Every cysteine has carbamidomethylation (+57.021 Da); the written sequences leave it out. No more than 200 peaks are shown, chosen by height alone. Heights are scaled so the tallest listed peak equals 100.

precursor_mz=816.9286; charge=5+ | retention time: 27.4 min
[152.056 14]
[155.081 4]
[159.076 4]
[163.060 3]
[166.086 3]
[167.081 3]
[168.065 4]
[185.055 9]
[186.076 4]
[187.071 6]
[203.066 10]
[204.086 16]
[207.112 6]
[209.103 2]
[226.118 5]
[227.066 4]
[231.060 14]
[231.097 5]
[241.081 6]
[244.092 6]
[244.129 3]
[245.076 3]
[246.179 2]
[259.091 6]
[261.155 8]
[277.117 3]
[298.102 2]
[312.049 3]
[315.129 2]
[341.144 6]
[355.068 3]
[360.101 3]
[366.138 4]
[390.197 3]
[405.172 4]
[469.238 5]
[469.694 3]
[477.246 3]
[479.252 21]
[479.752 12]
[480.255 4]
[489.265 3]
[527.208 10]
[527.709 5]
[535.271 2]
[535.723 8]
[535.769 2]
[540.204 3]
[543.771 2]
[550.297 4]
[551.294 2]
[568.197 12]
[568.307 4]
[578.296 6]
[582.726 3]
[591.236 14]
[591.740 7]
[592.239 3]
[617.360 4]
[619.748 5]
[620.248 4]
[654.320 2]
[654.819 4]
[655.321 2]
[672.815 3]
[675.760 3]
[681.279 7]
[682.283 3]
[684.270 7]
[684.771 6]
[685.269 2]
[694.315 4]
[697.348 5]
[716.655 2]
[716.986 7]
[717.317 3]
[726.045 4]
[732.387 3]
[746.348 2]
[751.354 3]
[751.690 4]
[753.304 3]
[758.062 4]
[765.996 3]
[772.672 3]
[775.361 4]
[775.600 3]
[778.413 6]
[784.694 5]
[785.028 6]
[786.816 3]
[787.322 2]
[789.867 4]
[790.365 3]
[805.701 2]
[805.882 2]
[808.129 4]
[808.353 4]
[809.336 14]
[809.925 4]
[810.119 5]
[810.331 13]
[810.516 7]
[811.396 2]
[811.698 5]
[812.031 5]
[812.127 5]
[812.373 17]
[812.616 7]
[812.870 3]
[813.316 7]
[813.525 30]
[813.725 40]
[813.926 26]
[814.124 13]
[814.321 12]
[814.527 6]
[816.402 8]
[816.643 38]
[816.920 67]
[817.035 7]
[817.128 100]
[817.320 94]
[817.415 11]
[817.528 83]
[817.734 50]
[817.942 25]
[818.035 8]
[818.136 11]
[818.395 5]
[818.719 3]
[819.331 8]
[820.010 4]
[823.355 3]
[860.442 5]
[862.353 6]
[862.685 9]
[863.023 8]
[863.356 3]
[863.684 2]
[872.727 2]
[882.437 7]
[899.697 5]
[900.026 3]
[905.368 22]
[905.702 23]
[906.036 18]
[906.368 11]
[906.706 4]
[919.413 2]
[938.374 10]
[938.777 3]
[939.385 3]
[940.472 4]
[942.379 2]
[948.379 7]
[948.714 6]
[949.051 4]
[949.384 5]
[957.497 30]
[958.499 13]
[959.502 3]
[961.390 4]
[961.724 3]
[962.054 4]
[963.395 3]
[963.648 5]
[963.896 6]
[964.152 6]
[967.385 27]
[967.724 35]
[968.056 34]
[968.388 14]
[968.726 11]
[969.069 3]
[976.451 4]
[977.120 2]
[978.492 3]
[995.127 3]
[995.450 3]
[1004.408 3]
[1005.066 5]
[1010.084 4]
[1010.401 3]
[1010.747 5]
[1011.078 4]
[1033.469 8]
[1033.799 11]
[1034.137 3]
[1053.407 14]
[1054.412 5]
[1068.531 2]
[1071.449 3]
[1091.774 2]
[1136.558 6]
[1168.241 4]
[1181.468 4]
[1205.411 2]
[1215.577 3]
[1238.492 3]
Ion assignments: y2 +NK 261.155; y3 +E 390.197; y4 +V 489.265; y5 +K 617.360; y6 +D 732.387; y8 +GA 860.442; y9 +P 957.497; y9(2+) 479.252; y10(2+) +E 543.771; y11 +E 1215.577; y12(2+) +E 672.815; y13(2+) +F 746.348; y14(2+) +S 789.867; y20(3+) 765.996; y21(3+) +C 819.331; y22(3+) +E 862.353; y23(3+) +E 905.368; y24(3+) +E 948.379; y25(3+) +G 967.385; y26(3+) +Q 1010.084; b2 +DD 231.060; b3 +E 360.101; b5 +AH 568.197; b6 +L 681.279; b6(2+) 341.144; b7 +Q 809.336; b7(2+) 405.172; b8 +E 938.374; b8(2+) 469.694; b9 +D 1053.407; b9(2+) 527.208; b10 +Q 1181.468; b10(2+) 591.236; b11 +G 1238.492; b11(2+) 619.748; b12(2+) +E 684.270; b14(2+) +EE 813.316; y2-NH3 244.129; y9-NH3 940.472; y10-H2O 1068.531; b10-NH3(2+) 582.726; b12-NH3(2+) 675.760; a2 203.066; a5 540.204; precursor-NH3(5+) 813.525; internal PG 155.081; internal SA 159.076; internal GE 187.071; internal AH 209.103; internal PGA 226.118; internal DE-H2O 227.066; internal EE-CO 231.097; internal EE-H2O 241.081; internal DQ 244.092; internal DE 245.076; internal EE 259.091; internal FE 277.117; internal QGE 315.129; internal PGADK 469.238; internal PGADKV 568.307; y9(2+)+i 479.752; y9(2+)+2i 480.255; b9(2+)+i 527.709; b10(2+)+i 591.740; b10(2+)+2i 592.239; b11(2+)+i 620.248; b6+i 682.283; b12(2+)+i 684.771; b12(2+)+2i 685.269; y14(2+)+i 790.365; precursor-NH3(5+)+i 813.725; precursor-NH3(5+)+2i 813.926; precursor-NH3(5+)+3i 814.124; y22(3+)+i 862.685; y22(3+)+2i 863.023; y22(3+)+3i 863.356; y23(3+)+i 905.702; y23(3+)+2i 906.036; y23(3+)+3i 906.368; b8+i 939.385; y24(3+)+i 948.714; y24(3+)+2i 949.051; y24(3+)+3i 949.384; y9+i 958.499; y9+2i 959.502; y25(3+)+i 967.724; y25(3+)+2i 968.056; y25(3+)+3i 968.388; b9+i 1054.412
Sequence: DDEAHLQEDQGEEECFHDCSASFEEEPGADKVENK - 0.99
Formula: C166H242N46O71S2; Calculated monoisotopic mass: 4079.6181 Da; Backbone bonds with an ion: 25 of 34; Stretches of unproven order: A4-H5, F16-A21, G28-A29, N34-K35

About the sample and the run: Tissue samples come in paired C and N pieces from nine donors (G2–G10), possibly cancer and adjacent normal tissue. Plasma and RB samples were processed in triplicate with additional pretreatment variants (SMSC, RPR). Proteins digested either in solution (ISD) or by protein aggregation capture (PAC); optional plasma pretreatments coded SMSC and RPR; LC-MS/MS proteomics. Protease: trypsin. How were the ions fragmented? By HCD.